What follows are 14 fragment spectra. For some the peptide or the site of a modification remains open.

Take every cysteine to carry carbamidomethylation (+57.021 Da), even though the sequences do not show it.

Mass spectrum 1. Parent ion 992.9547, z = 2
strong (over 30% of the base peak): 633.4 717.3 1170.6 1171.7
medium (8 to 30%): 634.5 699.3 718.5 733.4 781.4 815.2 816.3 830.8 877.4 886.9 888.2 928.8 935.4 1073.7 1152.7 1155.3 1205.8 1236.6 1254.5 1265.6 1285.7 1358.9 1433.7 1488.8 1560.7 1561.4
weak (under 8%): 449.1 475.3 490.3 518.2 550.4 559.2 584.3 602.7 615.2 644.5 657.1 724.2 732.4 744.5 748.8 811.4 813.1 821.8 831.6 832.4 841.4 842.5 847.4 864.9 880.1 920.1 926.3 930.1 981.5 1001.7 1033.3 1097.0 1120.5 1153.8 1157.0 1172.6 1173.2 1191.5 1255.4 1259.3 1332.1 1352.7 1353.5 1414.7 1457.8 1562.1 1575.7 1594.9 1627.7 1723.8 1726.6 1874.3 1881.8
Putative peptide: T(ph)GSVGAM(ox)DPGGAGVVGTTGGLK
Reliability: tentative
Next best: TGS(ph)VGAM(ox)DPGGAGVVGTTGGLK (tentative)
What each peak is (top candidate):
475.3 → y5
559.2 → y6-NH3
615.2 → y7-H2O
633.4 → y7
634.5 → y7 13C
717.3 → b8-H3PO4
718.5 → b8-H3PO4 13C
732.4 → y8
781.4 → y18²⁺
815.2 → b8
816.3 → b8 13C
830.8 → y19²⁺
888.2 → y10
1073.7 → y13
1152.7 → y14-H2O
1153.8 → y14-H2O 13C
1155.3 → b14-H3PO4
1170.6 → y14
1171.7 → y14 13C
1254.5 → b15-H3PO4
1255.4 → b15-H3PO4 13C
1285.7 → y15
1352.7 → b15
1414.7 → y16-H2O
1560.7 → y18
1627.7 → b20-H3PO4

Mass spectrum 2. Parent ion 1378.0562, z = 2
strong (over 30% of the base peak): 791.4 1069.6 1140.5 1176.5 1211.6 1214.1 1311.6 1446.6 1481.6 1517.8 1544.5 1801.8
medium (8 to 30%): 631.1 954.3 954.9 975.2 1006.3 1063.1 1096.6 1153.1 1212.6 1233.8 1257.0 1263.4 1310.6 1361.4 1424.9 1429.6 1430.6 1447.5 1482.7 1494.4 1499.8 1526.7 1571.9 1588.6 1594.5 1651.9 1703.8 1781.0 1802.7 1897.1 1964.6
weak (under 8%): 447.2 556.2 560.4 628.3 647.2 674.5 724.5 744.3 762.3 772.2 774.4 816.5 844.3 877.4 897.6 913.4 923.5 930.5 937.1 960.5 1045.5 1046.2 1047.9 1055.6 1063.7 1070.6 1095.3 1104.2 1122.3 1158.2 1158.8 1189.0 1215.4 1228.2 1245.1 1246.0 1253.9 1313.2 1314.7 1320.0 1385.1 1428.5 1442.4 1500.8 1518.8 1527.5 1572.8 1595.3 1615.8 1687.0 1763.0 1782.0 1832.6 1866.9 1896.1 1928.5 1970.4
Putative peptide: DDGYIS(ph)EDEGLGNVAADYCAIDGAGK
Reliability: confident
What each peak is:
447.2 → y5
560.4 → y6
631.1 → y7
762.3 → b7-H3PO4
774.4 → y8-NH3
791.4 → y8
877.4 → b8-H3PO4
954.3 → y9
975.2 → b8
1006.3 → b9-H3PO4
1069.6 → y10
1070.6 → y10 13C
1096.6 → y21²⁺
1140.5 → y11
1153.1 → y22²⁺
1176.5 → b11-H3PO4
1211.6 → y12
1212.6 → y12 13C
1214.1 → y24-H3PO4²⁺
1263.4 → y24²⁺
1310.6 → y13
1311.6 → y25-H2O²⁺
1424.9 → y14
1428.5 → b13-NH3
1446.6 → b14-H3PO4
1447.5 → b14-H3PO4 13C
1481.6 → y15
1482.7 → y15 13C
1517.8 → b15-H3PO4
1518.8 → b15-H3PO4 13C
1526.7 → b14-H2O
1544.5 → b14
1588.6 → b16-H3PO4
1594.5 → y16
1615.8 → b15
1651.9 → y17
1703.8 → b17-H3PO4
1781.0 → y18
1782.0 → y18 13C
1801.8 → b17
1802.7 → b17 13C
1866.9 → b18-H3PO4
1964.6 → b18

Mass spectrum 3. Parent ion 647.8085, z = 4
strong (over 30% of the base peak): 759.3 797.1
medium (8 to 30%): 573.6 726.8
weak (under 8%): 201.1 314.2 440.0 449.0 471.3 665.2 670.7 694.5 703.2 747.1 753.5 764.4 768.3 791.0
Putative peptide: TVLPANWRDS(ph)LDEDEPAKPAAGR
Reliability: fairly confident
What each peak is:
201.1 → b2
314.2 → b3
449.0 → y9²⁺
726.8 → y19³⁺
759.3 → y20³⁺
797.1 → y21³⁺

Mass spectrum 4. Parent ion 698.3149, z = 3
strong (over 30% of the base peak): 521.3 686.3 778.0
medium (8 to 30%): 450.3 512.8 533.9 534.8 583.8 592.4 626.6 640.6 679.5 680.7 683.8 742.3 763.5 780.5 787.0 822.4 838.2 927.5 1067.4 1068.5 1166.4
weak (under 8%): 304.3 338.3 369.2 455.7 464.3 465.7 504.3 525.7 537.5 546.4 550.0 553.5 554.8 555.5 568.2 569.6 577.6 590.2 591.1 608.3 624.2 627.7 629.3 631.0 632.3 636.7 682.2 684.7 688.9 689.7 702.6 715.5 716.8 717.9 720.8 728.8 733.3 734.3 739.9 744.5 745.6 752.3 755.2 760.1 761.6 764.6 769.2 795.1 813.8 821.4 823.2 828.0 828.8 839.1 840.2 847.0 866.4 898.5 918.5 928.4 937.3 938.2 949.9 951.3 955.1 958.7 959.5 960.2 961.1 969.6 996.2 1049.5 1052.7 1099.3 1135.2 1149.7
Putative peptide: ALS(ph)SELNSNAVFSTAAM(ox)QR
Reliability: leaning
Next best: ALSS(ph)ELNSNAVFSTAAM(ox)QR (doubtful); ALSSELNS(ph)NAVFSTAAM(ox)QR (doubtful)
What each peak is (top candidate):
450.3 → y3
521.3 → y4
568.2 → b5
583.8 → b11²⁺
592.4 → y5
763.5 → y14²⁺
778.0 → b15-H2O²⁺
780.5 → y7
787.0 → b15²⁺
822.4 → b16²⁺
828.0 → y15²⁺
898.5 → b9-H3PO4
927.5 → y8
928.4 → y8 13C
969.6 → b10-H3PO4
1067.4 → b10

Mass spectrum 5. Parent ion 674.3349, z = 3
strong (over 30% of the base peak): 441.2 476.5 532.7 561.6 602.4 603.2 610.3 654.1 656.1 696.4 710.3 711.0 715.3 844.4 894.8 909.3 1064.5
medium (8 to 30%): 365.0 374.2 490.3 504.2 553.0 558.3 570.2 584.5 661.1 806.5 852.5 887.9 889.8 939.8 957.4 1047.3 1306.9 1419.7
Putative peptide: SNS(ph)GGNLLAAVLELPTAEGK
Reliability: tentative
Next best: S(ph)NSGGNLLAAVLELPTAEGK (doubtful)
What each peak is (top candidate):
532.7 → b11²⁺
584.5 → y6-H2O
602.4 → y6
654.1 → b13²⁺
710.3 → b7 or b14²⁺
715.3 → y7
806.5 → b8-NH3
844.4 → y8
909.3 → b18²⁺
957.4 → y9
1064.5 → b11
1419.7 → b14

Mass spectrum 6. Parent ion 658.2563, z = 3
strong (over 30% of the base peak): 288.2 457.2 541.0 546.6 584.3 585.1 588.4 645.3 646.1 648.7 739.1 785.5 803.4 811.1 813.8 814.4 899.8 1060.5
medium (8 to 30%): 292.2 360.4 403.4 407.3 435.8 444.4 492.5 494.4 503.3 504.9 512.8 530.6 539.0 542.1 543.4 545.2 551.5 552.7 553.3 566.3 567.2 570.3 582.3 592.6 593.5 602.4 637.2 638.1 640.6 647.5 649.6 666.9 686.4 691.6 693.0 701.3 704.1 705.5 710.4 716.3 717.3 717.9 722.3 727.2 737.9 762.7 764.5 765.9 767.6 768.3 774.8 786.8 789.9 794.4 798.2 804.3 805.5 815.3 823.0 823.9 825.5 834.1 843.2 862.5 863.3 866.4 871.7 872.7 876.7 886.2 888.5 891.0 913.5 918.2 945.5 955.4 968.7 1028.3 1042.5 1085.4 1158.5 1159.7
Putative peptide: NPDFGAGGGDGDVS(ph)DEDIR
Reliability: confident
What each peak is:
288.2 → y2
403.4 → y3
457.2 → y7²⁺ or b4-NH3
543.4 → y9²⁺
584.3 → b6-H2O
602.4 → b6
647.5 → y5
686.4 → y13²⁺
716.3 → b8 or y6-H3PO4
794.4 → b17-H3PO4²⁺
814.4 → y6
815.3 → y6 13C
823.9 → y16²⁺
888.5 → b10
899.8 → b18²⁺
913.5 → y7
945.5 → b11
1028.3 → y8
1060.5 → b12
1085.4 → y9

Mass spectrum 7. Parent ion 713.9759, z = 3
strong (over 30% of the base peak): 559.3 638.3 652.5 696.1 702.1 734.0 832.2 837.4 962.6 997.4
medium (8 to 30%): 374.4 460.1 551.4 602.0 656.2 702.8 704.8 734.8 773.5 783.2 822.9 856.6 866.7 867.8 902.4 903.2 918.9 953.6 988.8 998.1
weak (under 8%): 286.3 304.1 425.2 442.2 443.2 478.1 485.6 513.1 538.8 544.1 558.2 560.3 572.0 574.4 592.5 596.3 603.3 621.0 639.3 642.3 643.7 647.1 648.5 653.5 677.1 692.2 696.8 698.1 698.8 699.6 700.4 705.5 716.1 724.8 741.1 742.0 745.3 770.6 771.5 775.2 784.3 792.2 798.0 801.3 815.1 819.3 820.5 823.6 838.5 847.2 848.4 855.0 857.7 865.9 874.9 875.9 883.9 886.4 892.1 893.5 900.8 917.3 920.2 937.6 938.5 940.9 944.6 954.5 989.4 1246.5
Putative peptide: SESSSPVYTTM(ox)S(ph)LDGQNLK
Reliability: leaning
Next best: SESSSPVYTT(ph)M(ox)SLDGQNLK (doubtful)
What each peak is (top candidate):
304.1 → b3
374.4 → y3
460.1 → b5-H2O
551.4 → y9²⁺
559.3 → y5
560.3 → y5 13C
602.0 → y10²⁺
652.5 → y11²⁺
656.2 → b7-H2O or y6-H2O
734.0 → y12²⁺ or b13²⁺
783.2 → y14-H3PO4²⁺ or y13²⁺
822.9 → y14-H2O²⁺
832.2 → y14²⁺
837.4 → b8
838.5 → b8 13C
856.6 → y8-H3PO4
857.7 → y8-H3PO4 13C
866.7 → y15-H2O²⁺ or y15-NH3²⁺
918.9 → y16²⁺
953.6 → y17-H2O²⁺
962.6 → y17²⁺
997.4 → b18²⁺

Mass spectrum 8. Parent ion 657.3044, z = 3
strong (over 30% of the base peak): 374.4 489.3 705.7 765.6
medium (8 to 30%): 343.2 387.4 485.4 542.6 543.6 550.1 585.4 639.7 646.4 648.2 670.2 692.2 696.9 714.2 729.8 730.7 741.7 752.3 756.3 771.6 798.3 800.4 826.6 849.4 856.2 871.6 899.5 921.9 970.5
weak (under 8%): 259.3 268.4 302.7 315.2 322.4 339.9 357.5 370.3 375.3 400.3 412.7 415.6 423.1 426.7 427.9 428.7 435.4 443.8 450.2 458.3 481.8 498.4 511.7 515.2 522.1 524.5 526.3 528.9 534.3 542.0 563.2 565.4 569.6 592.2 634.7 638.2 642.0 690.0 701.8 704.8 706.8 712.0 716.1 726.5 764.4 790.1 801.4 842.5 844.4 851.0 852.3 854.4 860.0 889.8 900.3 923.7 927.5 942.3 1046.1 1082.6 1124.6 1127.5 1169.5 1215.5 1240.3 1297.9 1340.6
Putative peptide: S(ph)SSVPFADALNAVAADAQR
Reliability: doubtful
Next best: SSS(ph)VPFADALNAVAADAQR (doubtful); SS(ph)SVPFADALNAVAADAQR (doubtful)
What each peak is (top candidate):
343.2 → b4-H3PO4
374.4 → y3
375.3 → y3 13C
458.3 → y9²⁺
489.3 → y4
585.4 → b11²⁺
670.2 → b13²⁺
692.2 → b15-H3PO4²⁺
696.9 → b14-H2O²⁺
705.7 → b14²⁺
730.7 → y7
741.7 → b15²⁺
756.3 → b7
765.6 → y15²⁺
844.4 → b9-H3PO4
849.4 → b18-H3PO4²⁺ or y17-H2O²⁺
871.6 → b8
942.3 → b9
1169.5 → b11

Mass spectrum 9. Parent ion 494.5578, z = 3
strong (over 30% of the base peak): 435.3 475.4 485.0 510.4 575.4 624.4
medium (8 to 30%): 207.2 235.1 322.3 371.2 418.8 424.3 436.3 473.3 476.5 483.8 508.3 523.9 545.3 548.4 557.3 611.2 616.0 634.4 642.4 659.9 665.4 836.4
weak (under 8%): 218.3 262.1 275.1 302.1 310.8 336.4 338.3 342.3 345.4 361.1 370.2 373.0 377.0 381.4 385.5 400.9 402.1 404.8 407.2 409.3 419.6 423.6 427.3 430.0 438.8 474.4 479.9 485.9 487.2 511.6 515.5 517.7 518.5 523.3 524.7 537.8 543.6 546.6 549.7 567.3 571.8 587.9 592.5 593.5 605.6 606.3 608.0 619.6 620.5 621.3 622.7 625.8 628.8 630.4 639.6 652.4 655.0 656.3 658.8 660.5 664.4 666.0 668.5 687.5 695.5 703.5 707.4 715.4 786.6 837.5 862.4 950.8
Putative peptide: YANRDS(ph)FIIM(ox)R
Reliability: confident
What each peak is:
207.2 → a2
235.1 → b2
322.3 → y2
418.8 → b7-H3PO4²⁺
435.3 → y3
436.3 → y3 13C
475.4 → b8-H3PO4²⁺
548.4 → y4
575.4 → y9-H3PO4²⁺
624.4 → y9²⁺
659.9 → y10²⁺
695.5 → y5
836.4 → b7-H3PO4
837.5 → b7-H3PO4 13C
862.4 → y6

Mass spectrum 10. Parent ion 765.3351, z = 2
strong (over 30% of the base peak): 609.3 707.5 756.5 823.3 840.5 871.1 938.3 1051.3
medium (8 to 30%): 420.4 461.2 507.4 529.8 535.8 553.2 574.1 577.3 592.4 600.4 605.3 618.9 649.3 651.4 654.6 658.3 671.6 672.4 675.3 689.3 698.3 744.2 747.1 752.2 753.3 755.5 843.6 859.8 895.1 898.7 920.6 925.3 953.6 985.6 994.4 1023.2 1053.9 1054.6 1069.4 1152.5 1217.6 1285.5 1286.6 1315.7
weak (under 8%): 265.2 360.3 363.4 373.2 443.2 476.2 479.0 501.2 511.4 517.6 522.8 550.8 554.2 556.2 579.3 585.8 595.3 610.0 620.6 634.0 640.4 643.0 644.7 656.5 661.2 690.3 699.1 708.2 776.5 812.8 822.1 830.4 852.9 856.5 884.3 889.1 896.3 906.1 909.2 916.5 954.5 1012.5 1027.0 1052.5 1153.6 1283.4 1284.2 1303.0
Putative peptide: LTYTLDAM(ox)SGS(ph)FK
Reliability: fairly confident
What each peak is:
360.3 → b3-H2O
443.2 → y3-H2O
461.2 → y3
501.2 → y4-NH3
592.4 → b5
605.3 → y5
609.3 → y11-H3PO4²⁺
658.3 → y11²⁺
689.3 → b6-H2O
707.5 → b6
752.2 → y6
753.3 → y6 13C
756.5 → parent-H2O²⁺
823.3 → y7
925.3 → b8
938.3 → y8
1012.5 → b9
1051.3 → y9
1069.4 → b10
1152.5 → y10
1153.6 → y10 13C
1217.6 → y11-H3PO4
1285.5 → b12-H3PO4
1286.6 → b12-H3PO4 13C

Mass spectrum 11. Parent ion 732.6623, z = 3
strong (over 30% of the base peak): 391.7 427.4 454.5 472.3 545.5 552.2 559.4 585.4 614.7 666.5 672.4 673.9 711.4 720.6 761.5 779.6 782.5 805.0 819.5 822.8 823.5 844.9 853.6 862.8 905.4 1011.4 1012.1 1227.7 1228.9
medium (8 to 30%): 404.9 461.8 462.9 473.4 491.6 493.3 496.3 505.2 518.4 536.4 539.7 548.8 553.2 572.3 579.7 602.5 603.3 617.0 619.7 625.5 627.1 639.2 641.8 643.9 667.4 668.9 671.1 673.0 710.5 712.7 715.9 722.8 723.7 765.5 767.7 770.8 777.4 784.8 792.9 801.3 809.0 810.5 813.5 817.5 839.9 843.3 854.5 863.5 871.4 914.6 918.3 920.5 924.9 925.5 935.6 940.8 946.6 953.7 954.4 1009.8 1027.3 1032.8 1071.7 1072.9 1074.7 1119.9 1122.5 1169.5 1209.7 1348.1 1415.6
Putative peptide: RGEEPAAAASSPS(ph)GAM(ox)ASPSLR
Reliability: tentative
Next best: RGEEPAAAASS(ph)PSGAM(ox)ASPSLR (tentative); RGEEPAAAAS(ph)SPSGAM(ox)ASPSLR (doubtful); RGEEPAAAASSPSGAM(ox)ASPS(ph)LR (doubtful)
What each peak is (top candidate):
391.7 → b8²⁺
427.4 → b9²⁺
472.3 → y4
473.4 → y4 13C
559.4 → y5
585.4 → y11²⁺
672.4 → y13²⁺
710.5 → b15²⁺
711.4 → b7
777.4 → y7
782.5 → b8
819.5 → b17²⁺
853.6 → b9
854.5 → b9 13C
905.4 → y9
1011.4 → b21²⁺
1169.5 → y11

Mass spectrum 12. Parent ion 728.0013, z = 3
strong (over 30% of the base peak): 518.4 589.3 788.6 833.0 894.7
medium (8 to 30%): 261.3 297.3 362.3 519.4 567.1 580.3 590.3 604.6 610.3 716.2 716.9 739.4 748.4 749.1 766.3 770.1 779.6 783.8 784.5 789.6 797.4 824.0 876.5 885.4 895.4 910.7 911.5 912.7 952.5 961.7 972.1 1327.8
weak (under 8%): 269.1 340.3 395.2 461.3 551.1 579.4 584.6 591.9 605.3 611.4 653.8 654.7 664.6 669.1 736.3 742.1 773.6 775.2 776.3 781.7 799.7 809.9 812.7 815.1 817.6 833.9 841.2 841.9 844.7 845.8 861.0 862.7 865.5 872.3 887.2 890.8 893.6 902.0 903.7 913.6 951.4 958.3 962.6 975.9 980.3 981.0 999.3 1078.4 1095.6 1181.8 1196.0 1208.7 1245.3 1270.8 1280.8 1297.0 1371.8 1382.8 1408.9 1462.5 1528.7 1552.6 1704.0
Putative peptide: GGS(ph)LPGEDGLDDLSSLAGVTGGK
Reliability: confident
What each peak is:
261.3 → y3
297.3 → b4-H3PO4
362.3 → y4
395.2 → b4
461.3 → y5
518.4 → y6
519.4 → y6 13C
580.3 → b7-H3PO4
589.3 → y7
590.3 → y7 13C
610.3 → y13²⁺
653.8 → b13²⁺
748.4 → b16-H3PO4²⁺
783.8 → b17-H3PO4²⁺
788.6 → b16-H2O²⁺
797.4 → b16²⁺
817.6 → y17²⁺
824.0 → b17-H2O²⁺
833.0 → b17²⁺
865.5 → b10-H3PO4
876.5 → y10
885.4 → y19-H2O²⁺
894.7 → y19²⁺
910.7 → b19²⁺
912.7 → b20-H3PO4²⁺
952.5 → b20-H2O²⁺
961.7 → b20²⁺
1078.4 → b11
1095.6 → b12-H3PO4
1208.7 → b13-H3PO4
1382.8 → b15-H3PO4

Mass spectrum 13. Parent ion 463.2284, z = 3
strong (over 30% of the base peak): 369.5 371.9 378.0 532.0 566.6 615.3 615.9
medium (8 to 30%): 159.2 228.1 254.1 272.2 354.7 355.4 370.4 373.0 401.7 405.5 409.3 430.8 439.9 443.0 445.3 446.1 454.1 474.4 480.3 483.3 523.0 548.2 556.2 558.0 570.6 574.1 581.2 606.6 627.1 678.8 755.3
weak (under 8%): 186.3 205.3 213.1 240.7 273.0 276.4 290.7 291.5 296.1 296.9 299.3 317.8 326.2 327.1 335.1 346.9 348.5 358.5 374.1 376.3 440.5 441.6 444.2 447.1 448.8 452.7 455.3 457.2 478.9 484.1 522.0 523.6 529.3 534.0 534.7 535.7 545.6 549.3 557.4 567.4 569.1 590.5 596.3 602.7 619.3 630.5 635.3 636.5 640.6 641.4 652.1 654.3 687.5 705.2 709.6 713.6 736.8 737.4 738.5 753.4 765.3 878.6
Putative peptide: SAS(ph)PSLLATAHPR
Reliability: confident
What each peak is:
159.2 → b2
228.1 → b3-H3PO4
254.1 → y2-H2O
272.2 → y2
326.2 → b3
355.4 → b8-H3PO4²⁺
409.3 → y3
439.9 → y8²⁺
480.3 → y4
483.3 → y9²⁺
523.0 → y10-H2O²⁺
532.0 → y10²⁺
566.6 → y11-H3PO4²⁺
581.2 → y5
615.3 → y11²⁺
878.6 → y8

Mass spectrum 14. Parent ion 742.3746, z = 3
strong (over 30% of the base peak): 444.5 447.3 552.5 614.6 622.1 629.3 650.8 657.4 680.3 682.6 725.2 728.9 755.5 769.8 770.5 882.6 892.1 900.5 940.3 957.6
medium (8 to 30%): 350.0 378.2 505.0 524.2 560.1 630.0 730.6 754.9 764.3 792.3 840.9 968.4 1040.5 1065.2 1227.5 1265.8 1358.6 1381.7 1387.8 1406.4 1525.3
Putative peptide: (pyro)-QLAFSTVGT(ph)PDYIAPEVLLK
Reliability: leaning
Next best: (pyro)-QLAFS(ph)TVGTPDYIAPEVLLK (doubtful)
What each peak is (top candidate):
350.0 → y6²⁺
524.2 → b10-H2O²⁺
629.3 → y11²⁺
728.9 → b13²⁺
755.5 → b14-H2O²⁺
764.3 → b14²⁺ or b15-H3PO4²⁺
882.6 → y8
892.1 → y16²⁺
968.4 → b9
1358.6 → b13-H3PO4

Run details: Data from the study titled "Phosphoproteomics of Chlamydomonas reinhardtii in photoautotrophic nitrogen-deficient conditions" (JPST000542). Digestion protease: trypsin. Data were collected on LTQ Orbitrap. Fragment masses are of low resolution, good to about 0.5 m/z.